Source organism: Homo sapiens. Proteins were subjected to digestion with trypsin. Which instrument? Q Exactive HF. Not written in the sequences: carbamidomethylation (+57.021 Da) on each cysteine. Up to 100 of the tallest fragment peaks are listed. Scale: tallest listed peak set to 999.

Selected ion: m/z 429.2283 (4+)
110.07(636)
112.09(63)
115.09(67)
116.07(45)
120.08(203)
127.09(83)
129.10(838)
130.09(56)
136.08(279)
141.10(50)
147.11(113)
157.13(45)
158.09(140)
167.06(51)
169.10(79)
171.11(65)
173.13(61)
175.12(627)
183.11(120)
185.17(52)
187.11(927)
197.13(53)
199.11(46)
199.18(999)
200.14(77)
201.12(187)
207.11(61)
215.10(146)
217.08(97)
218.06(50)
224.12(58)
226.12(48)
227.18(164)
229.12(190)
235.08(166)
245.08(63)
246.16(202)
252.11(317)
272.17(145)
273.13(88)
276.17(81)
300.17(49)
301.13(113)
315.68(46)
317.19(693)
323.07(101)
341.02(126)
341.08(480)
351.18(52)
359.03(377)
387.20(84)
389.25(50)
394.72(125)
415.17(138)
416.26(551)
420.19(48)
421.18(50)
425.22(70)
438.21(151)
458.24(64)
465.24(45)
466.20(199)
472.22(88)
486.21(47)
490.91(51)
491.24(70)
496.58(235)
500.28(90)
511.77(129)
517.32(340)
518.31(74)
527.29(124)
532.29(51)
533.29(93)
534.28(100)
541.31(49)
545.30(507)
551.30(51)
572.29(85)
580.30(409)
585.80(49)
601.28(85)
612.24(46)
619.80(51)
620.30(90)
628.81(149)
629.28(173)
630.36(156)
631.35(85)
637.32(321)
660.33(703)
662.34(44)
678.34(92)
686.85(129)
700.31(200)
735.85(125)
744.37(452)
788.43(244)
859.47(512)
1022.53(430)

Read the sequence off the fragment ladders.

The precursor ion at m/z 429.2283 carries charge 4+, so its neutral mass is 1712.884 Da.

Start at 19.018 (water plus a proton) and follow the y series from the C-terminus:
y1 175.12: +156.10 = R
y2 246.16: +71.04 = A
y3 317.19: +71.03 = A
y4 416.26: +99.07 = V
y5 545.30: +129.04 = E
y6 660.33: +115.03 = D
y7 788.43: +128.10 = K
y8 859.47: +71.04 = A
y9 1022.53: +163.06 = Y
Spacing between the final y ion and MH+: 691.36 = an open gap

What the steps support is (691.36 Da)YAKDEVAAR; they leave the rest open.

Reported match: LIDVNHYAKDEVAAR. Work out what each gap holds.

Gap 691.36 -> LIDVNH (691.365)
Total: 1712.885 Da calculated, 1712.884 Da from the precursor.

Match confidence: firm
Ions assigned: imm. H 110.07; imm. R-NH3 112.09; imm. Y 136.08; y1-NH3 158.09; int VA 171.11; y1 175.12; int DV-CO 187.11; a2 199.18; int AK 200.14; int DV 215.10; int DE-CO 217.08; int NH-CO 224.12; b2 227.18; int DE 245.08; y2 246.16; int NH 252.11; int HY-CO 273.13; y3-NH3 300.17; int HY 301.13; y3 317.19; int VNH 351.18; y10³⁺ 387.20; y7²⁺ 394.72; int NHY 415.17; y4 416.26; y12³⁺ 458.24; int DVNH 466.20; int NHYA 486.21; y13³⁺ 496.58; y9²⁺ 511.77; y5-H2O 527.29; y14³⁺ 534.28; y5 545.30; y10²⁺ 580.30; y11-NH3²⁺ 628.81; y11²⁺ 637.32; y6 660.33; y12-NH3²⁺ 678.34; y12²⁺ 686.85; y13-NH3²⁺ 735.85; y13²⁺ 744.37; y7 788.43; y8 859.47; y9 1022.53